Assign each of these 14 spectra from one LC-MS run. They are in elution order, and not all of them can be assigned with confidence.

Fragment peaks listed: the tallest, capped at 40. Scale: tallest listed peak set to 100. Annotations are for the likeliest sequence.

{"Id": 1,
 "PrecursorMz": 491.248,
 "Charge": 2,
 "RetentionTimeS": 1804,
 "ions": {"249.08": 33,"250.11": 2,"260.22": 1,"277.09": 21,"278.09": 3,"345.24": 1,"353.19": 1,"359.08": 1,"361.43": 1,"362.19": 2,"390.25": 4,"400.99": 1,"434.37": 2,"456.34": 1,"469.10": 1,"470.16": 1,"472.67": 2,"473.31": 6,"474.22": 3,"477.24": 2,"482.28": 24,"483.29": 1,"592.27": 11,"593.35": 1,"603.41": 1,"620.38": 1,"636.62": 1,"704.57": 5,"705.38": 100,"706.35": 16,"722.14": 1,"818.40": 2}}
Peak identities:
  249.08 a2
  277.09 b2
  390.25 b3
  482.28 precursor-H2O++
  592.27 y6
  593.35 y6 isotope
  705.38 y7
  706.35 y7 isotope
  818.40 y8
Proposed sequence: YILDDSGAK
Estimated probability: 99%
Chemical formula: C43H68N10O16
Theoretical neutral mass: 980.4815 Da
Explained intensity: 83%

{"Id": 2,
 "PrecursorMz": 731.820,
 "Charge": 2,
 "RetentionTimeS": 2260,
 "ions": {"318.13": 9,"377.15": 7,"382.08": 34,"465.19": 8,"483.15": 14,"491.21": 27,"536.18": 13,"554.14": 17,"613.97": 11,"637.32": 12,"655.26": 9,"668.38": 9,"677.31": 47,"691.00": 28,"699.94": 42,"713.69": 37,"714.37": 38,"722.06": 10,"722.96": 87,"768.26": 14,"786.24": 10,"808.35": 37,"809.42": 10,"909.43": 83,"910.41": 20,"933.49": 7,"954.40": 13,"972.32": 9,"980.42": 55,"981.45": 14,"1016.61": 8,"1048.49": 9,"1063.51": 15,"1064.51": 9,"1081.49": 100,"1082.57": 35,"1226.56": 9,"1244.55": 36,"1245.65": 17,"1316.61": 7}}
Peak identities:
  377.15 y3
  382.08 b3
  465.19 b4-H2O
  483.15 b4
  491.21 y4
  536.18 b5-H2O
  554.14 b5
  613.97 y10-H2O++
  637.32 b6-H2O
  655.26 b6
  677.31 y5
  722.96 precursor-H2O++
  768.26 b7-H2O
  786.24 b7
  808.35 y6
  809.42 y6 isotope
  909.43 y7
  910.41 y7 isotope
  954.40 b8-H2O
  972.32 b8
  980.42 y8
  981.45 y8 isotope
  1063.51 y9-H2O
  1064.51 y9-H2O isotope
  1081.49 y9
  1082.57 y9 isotope
  1226.56 y10-H2O
  1244.55 y10
  1245.65 y10 isotope
  1316.61 b11
Proposed sequence: M(+15.99)AYTATMWNTEK
Estimated probability: 99%
Chemical formula: C63H95N15O21S2
Theoretical neutral mass: 1461.6268 Da
Explained intensity: 80%

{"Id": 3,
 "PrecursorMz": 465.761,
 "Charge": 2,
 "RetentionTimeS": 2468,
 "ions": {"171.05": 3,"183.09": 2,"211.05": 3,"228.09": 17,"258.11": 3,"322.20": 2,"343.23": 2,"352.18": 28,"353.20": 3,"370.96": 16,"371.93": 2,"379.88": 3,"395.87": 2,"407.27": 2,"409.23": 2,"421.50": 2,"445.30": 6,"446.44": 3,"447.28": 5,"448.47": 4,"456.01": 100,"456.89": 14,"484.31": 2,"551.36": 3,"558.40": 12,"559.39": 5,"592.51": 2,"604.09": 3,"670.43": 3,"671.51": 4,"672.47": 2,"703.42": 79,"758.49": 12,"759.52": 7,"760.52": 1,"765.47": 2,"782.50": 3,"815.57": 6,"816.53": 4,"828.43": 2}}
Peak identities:
  211.05 b2-NH3
  228.09 b2
  322.20 y2
  352.18 y6++
  409.23 y7++
  703.42 y6
Proposed sequence: LNPGNIFR
Estimated probability: 90%
Chemical formula: C42H67N13O11
Theoretical neutral mass: 929.5083 Da
Explained intensity: 35%

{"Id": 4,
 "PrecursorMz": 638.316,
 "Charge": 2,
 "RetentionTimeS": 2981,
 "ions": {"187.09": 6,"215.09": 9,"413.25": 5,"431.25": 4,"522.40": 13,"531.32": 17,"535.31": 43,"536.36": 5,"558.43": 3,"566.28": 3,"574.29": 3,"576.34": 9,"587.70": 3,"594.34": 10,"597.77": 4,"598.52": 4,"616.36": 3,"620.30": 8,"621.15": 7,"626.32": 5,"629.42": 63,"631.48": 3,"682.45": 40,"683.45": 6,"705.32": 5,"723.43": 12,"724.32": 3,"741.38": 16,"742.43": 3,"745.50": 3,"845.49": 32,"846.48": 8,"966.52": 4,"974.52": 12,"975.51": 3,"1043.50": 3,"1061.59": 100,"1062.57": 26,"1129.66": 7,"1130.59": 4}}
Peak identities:
  187.09 a2
  215.09 b2
  413.25 b4-H2O
  431.25 b4
  522.40 y8-H2O++
  531.32 y8++
  535.31 y4
  536.36 y4 isotope
  566.28 a5
  576.34 b5-H2O
  594.34 b5
  629.42 precursor-H2O++
  682.45 y5
  683.45 y5 isotope
  723.43 b6-H2O
  724.32 b6-H2O isotope
  741.38 b6
  742.43 b6 isotope
  845.49 y6
  846.48 y6 isotope
  966.52 b8
  974.52 y7
  975.51 y7 isotope
  1043.50 y8-H2O
  1061.59 y8
  1062.57 y8 isotope
  1129.66 b9
  1130.59 b9 isotope
Proposed sequence: TLSEYFPQYK
Estimated probability: 99%
Chemical formula: C61H86N12O18
Theoretical neutral mass: 1274.6183 Da
Explained intensity: 90%

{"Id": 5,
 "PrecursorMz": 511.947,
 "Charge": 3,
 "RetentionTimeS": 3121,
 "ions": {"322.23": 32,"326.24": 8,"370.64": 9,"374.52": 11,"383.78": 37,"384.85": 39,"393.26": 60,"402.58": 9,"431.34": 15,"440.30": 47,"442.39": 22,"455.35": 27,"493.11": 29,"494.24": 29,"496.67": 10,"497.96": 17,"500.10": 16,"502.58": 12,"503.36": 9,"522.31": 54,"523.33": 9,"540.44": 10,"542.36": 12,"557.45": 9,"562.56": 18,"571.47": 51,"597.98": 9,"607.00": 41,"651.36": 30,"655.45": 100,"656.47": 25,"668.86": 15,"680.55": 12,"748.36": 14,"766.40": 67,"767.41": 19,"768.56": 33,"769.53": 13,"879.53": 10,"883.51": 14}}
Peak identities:
  322.23 y2
  326.24 y5++
  383.78 y6++
  384.85 b7++
  393.26 y3
  440.30 y7++
  442.39 b8++
  455.35 b4
  496.67 y8++
  497.96 b9-H2O++
  522.31 y4
  523.33 y4 isotope
  540.44 y9++
  542.36 b5
  562.56 b10-H2O++
  571.47 b10++
  597.98 b11-H2O++
  607.00 b11++
  651.36 y5
  655.45 b6
  656.47 b6 isotope
  680.55 b12++
  748.36 y6-H2O
  766.40 y6
  767.41 y6 isotope
  768.56 b7
  769.53 b7 isotope
  879.53 y7
  883.51 b8
Proposed sequence: KLNVSILDEEAFR
Estimated probability: 99%
Chemical formula: C68H112N18O22
Theoretical neutral mass: 1532.8199 Da
Explained intensity: 84%

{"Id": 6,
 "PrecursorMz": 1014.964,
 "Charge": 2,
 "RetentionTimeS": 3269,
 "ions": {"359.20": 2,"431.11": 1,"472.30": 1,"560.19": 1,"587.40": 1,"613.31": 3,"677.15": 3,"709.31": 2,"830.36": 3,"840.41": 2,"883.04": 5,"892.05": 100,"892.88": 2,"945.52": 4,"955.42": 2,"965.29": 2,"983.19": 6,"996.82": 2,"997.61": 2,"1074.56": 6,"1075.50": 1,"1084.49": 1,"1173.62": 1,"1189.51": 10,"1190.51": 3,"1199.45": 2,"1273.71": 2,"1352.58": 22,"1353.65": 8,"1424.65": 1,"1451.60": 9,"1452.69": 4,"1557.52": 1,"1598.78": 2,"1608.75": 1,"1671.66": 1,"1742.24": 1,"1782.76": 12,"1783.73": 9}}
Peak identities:
  359.20 y3
  472.30 y4
  560.19 b5-H2O
  587.40 y5
  830.36 y7
  840.41 b7
  883.04 y15-H2O++
  892.05 y15++
  945.52 y8
  955.42 b8
  1074.56 y9
  1075.50 y9 isotope
  1084.49 b9
  1189.51 y10
  1190.51 y10 isotope
  1199.45 b10
  1352.58 y11
  1353.65 y11 isotope
  1451.60 y12
  1452.69 y12 isotope
  1598.78 y13
  1782.76 y15
  1783.73 y15 isotope
Proposed sequence: VM(+15.99)PSFVYDEDNEDLAIR
Estimated probability: 99%
Chemical formula: C88H133N21O32S
Theoretical neutral mass: 2027.9146 Da
Explained intensity: 87%

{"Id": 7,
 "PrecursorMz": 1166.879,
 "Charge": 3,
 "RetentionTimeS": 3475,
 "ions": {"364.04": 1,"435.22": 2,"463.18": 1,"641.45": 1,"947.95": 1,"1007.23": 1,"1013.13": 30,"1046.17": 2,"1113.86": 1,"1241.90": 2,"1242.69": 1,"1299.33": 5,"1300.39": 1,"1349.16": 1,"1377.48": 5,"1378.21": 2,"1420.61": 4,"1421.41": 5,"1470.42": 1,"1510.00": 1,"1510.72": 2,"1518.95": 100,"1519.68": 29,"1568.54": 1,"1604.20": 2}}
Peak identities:
  463.18 b4
  1013.13 y28+++
  1046.17 y29+++
  1241.90 y22++
  1299.33 y23++
  1377.48 y25++
  1518.95 y28++
  1519.68 b28-NH3++
  1604.20 y30++
Proposed sequence: YEAVPVSGVDNAAYYYSTYSEGKDEVPVSPNK
Estimated probability: 90%
Chemical formula: C157H228N36O55
Theoretical neutral mass: 3497.6151 Da
Explained intensity: 86%

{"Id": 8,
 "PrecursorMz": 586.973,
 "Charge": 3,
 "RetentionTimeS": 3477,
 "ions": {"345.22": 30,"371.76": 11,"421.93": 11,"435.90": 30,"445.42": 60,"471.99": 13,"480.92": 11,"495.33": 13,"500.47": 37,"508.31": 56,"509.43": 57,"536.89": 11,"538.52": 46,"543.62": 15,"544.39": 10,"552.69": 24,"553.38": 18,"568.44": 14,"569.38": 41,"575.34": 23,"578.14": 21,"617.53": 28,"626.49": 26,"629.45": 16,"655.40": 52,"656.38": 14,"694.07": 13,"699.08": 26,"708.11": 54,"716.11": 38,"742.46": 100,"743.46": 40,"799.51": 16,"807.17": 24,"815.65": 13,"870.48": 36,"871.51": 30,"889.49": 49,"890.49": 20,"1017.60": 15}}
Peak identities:
  345.22 y3
  371.76 b8++ or y6++
  435.90 b10++
  445.42 y7++
  480.92 y8++
  500.47 b11-H2O++ or y9-H2O++
  508.31 y4
  509.43 y9++ or b11++
  552.69 b12++
  617.53 b13-H2O++
  626.49 b13++
  629.45 b7
  655.40 y5
  656.38 y5 isotope
  699.08 b14-H2O++
  708.11 b14++
  742.46 y6 or b8
  799.51 b9
  807.17 b16++ or y16-H2O++
  870.48 b10
  889.49 y7
  890.49 y7 isotope
  1017.60 b11 or y9
Proposed sequence: KAGSIGDIGAFSFYPTK
Estimated probability: 99%
Chemical formula: C82H123N19O24
Theoretical neutral mass: 1757.8988 Da
Explained intensity: 68%

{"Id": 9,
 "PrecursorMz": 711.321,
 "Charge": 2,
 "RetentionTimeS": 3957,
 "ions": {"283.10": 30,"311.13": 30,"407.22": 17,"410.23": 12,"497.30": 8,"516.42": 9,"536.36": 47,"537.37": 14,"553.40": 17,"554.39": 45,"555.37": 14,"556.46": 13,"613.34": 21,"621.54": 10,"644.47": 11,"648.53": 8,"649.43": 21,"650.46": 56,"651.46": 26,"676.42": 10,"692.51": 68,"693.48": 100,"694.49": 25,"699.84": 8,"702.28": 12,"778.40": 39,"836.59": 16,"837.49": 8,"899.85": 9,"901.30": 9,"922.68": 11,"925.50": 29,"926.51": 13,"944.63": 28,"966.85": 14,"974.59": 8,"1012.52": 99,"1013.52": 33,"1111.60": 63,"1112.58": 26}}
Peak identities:
  283.10 a2
  311.13 b2
  410.23 b3
  497.30 b4
  516.42 y4-H2O
  644.47 b5
  649.43 y5
  702.28 precursor-H2O++
  778.40 y6
  925.50 y7
  926.51 y7 isotope
  1012.52 y8
  1013.52 y8 isotope
  1111.60 y9
  1112.58 y9 isotope
Proposed sequence: FYVSFEDDLMR
Estimated probability: 99%
Chemical formula: C65H92N14O20S
Theoretical neutral mass: 1420.6333 Da
Explained intensity: 42%

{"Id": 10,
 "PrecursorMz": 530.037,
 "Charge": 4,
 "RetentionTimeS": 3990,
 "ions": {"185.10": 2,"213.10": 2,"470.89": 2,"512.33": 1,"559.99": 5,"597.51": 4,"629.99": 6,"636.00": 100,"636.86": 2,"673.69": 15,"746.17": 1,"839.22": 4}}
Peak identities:
  185.10 a2
  213.10 b2
  559.99 y14+++
  597.51 y15+++
  636.00 y16+++
  673.69 y17+++
  839.22 y14++
Proposed sequence: VIDIWTHTTDKVSDLVFK
Estimated probability: 90%
Chemical formula: C98H153N23O29
Theoretical neutral mass: 2116.1205 Da
Explained intensity: 92%

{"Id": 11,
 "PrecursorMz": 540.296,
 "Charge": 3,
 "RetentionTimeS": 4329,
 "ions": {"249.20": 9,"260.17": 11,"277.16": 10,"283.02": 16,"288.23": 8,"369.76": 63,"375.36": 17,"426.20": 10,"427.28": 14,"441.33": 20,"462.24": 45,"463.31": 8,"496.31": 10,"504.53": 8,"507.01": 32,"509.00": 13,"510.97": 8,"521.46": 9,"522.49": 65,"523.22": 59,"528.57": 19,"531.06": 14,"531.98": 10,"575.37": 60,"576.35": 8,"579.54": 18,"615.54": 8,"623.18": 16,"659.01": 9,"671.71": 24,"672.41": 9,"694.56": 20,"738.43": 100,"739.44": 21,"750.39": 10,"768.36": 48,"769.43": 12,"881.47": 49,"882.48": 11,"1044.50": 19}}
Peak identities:
  249.20 a2
  260.17 y2
  277.16 b2
  288.23 y5++
  369.76 y6++
  375.36 y3
  426.20 y7++
  441.33 b8++
  462.24 y4
  463.31 y4 isotope
  522.49 b9++
  575.37 y5
  576.35 y5 isotope
  579.54 b10++
  615.54 y11++
  623.18 b11++
  738.43 y6
  739.44 y6 isotope
  750.39 b7-H2O
  768.36 b7
  769.43 b7 isotope
  881.47 b8
  882.48 b8 isotope
  1044.50 b9
Proposed sequence: YLLFSSGIYISDIK
Estimated probability: 99%
Chemical formula: C78H119N15O22
Theoretical neutral mass: 1617.8654 Da
Explained intensity: 70%

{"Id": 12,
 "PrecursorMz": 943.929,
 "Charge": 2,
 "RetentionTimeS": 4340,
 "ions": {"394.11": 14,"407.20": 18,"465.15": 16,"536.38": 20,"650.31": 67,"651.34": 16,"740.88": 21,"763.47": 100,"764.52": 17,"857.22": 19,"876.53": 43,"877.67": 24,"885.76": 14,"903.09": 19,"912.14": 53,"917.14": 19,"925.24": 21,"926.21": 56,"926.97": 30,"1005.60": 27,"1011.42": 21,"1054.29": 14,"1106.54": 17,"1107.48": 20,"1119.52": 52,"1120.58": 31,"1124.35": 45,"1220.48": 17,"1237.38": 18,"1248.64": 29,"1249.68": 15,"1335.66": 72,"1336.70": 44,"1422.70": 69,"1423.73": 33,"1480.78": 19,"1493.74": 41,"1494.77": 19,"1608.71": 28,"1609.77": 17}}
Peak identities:
  394.11 b3
  407.20 y3
  465.15 b4
  536.38 y4
  650.31 y5
  651.34 y5 isotope
  763.47 y6
  764.52 y6 isotope
  876.53 y7
  877.67 y7 isotope
  1005.60 y8
  1011.42 b9
  1106.54 b10-H2O
  1107.48 b10-NH3
  1119.52 y9
  1120.58 y9 isotope
  1124.35 b10
  1220.48 b11-NH3
  1237.38 b11
  1248.64 y10
  1249.68 y10 isotope
  1335.66 y11
  1336.70 y11 isotope
  1422.70 y12
  1423.73 y12 isotope
  1493.74 y13
  1494.77 y13 isotope
  1608.71 y14
  1609.77 y14 isotope
Proposed sequence: M(+15.99)MDASSENEILNEFLK
Estimated probability: 50%
Other contenders: MM(+15.99)DASSENEILNEFLK (45%)
Same sequence; the site is what is uncertain.

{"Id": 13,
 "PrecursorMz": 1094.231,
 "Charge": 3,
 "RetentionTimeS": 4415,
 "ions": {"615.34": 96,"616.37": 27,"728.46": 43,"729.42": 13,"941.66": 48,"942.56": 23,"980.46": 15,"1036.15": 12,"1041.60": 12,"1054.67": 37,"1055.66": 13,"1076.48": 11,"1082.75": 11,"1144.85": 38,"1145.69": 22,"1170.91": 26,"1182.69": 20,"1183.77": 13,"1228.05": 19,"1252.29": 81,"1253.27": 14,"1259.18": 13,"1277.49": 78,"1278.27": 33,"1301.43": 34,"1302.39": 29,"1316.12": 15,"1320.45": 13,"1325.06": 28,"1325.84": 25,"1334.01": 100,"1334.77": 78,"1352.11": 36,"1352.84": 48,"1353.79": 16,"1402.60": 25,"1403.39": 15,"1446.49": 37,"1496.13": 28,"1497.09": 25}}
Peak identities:
  615.34 y6
  616.37 y6 isotope
  728.46 y7
  729.42 y7 isotope
  941.66 y9
  942.56 y9 isotope
  980.46 y18++
  1054.67 y10
  1055.66 y10 isotope
  1144.85 y21++
  1170.91 b22++
  1182.69 y11
  1183.77 y11 isotope
  1228.05 b23++
  1277.49 b24++
  1301.43 y24++
  1334.01 b25++
  1352.11 y25++
  1352.84 y13
  1353.79 y13 isotope
  1402.60 y26++
  1446.49 b27++
  1496.13 b28++ or y28++
Proposed sequence: SSDTSTTVDVSLESYKDIGIQLNVIPQVSGK
Estimated probability: 90%
Chemical formula: C141H234N36O53
Theoretical neutral mass: 3279.6722 Da
Explained intensity: 66%

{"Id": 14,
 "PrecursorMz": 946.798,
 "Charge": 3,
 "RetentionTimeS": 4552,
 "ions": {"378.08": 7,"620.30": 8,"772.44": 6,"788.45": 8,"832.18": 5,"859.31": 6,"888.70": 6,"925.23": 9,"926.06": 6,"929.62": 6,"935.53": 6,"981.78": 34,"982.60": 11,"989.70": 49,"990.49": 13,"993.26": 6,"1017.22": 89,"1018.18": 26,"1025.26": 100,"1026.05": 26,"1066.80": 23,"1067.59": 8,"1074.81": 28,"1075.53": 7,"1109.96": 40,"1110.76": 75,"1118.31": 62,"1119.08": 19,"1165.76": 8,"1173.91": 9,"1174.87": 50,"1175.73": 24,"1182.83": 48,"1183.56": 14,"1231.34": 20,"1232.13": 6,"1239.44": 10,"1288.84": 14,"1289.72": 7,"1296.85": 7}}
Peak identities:
  378.08 b3
  620.30 b5
  788.45 b7-H2O
  859.31 b8-H2O
  981.78 y19++
  1017.22 y20++
  1066.80 y21++
  1109.96 y22++
  1165.76 y23-H2O++
  1173.91 b23++
  1174.87 y23++
  1231.34 y24++
  1239.44 b24++
  1288.84 y25++
Proposed sequence: M(+15.99)DDLESVASDLSAVLGSVSPIKDMQSK
Estimated probability: 70%
Other contenders: MDDLESVASDLSAVLGSVSPIKDM(+15.99)QSK (20%)
Same sequence; the site is what is uncertain.

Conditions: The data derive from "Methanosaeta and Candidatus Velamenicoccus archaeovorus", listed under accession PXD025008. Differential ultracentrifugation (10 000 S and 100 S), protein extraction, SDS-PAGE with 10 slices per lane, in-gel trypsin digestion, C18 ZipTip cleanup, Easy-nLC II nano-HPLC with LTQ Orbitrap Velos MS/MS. Experimental condition: run type: fraction series; organism: Methanosaeta and Candidatus Velamenicoccus archaeovorus (enrichment culture); material: cells; medium: methanogenic medium with limonene as carbon source; extract: 10 000 S pellet (10kS cells); fraction: gel slice 01. The digest was prepared with trypsin. Setup: LTQ Orbitrap Velos, CID. Fragment tolerance: 0.5 m/z.